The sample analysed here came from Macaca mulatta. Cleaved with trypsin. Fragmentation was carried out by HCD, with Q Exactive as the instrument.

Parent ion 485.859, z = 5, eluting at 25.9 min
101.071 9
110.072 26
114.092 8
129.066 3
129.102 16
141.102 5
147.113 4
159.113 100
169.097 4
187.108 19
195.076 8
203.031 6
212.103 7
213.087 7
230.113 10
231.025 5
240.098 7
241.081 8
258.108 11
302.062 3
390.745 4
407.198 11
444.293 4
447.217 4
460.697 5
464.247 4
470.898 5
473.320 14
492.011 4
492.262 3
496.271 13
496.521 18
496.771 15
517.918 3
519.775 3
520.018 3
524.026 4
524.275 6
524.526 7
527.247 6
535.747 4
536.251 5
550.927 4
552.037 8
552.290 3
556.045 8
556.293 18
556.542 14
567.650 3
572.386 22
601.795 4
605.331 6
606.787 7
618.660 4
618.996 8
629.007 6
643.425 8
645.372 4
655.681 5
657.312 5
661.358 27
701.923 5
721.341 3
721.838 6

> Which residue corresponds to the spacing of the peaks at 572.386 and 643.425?
Measured gap 71.039 versus residue mass 71.037: a match to alanine (A).

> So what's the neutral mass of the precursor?
The neutral mass is 2424.259 Da, from (m/z − 1.00728) × 5.

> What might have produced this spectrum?
SVQEPANC[+57.0215]HLARAPNHAVVARK
Reliability: 99%

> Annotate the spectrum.
147.113 is y1; 473.320 is y4; 572.386 is y5; 643.425 is y6; 390.745 is y7^2; 701.923 is y13^2; 605.331 is y16^3; 629.007 is y17^3; 661.358 is y18^3; 187.108 is b2; 129.102 is y1-H2O; 169.097 is b2-H2O; 159.113 is a2; 212.103 is internal-PN; 230.113 is internal-QE-CO; 240.098 is internal-QE-H2O; 258.108 is internal-QE; 101.071 is Q immonium; 110.072 is H immonium

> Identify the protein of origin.
Serotransferrin (TF, F7DHR8), residues 589 to 610.

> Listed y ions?
y1, y4, y5, y6, y7, y13, y16, y17 and y18.

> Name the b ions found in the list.
b2.

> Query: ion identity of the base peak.
m/z 159.113, ion a2, the first 2 residues (SV), charge 1+, minus CO.